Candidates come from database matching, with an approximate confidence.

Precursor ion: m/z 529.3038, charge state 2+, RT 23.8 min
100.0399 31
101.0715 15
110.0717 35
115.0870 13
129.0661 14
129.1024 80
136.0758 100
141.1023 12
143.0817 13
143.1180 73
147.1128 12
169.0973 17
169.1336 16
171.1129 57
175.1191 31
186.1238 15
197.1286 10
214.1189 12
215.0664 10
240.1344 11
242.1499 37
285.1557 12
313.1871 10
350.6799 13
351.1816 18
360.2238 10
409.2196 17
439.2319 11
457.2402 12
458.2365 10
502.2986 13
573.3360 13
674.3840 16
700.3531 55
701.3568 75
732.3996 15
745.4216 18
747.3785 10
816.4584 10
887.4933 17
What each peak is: y1-H2O 129.1024; a2 143.1180; y1 147.1128; b2 171.1129; internal AAA 214.1189; b3 242.1499; internal AAAA 285.1557; b4 313.1871; y4 360.2238; y6 502.2986; y7 573.3360; y8 674.3840; y9 745.4216; y10 816.4584; y11 887.4933
Top hit: AVAAATAAAAAAK [near certain, 99%]
Modifications: none; Formula: C45H80N14O15; Mass error: +0.3 ppm; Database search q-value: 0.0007; Residues whose order the peaks leave open: A1-V2

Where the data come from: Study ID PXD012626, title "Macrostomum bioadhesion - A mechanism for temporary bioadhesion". This sample is of Macrostomum lignano origin. Sample details: strain: DV1. The protein sample was treated with trypsin for digestion. Note that the data were acquired on Q Exactive with HCD fragmentation.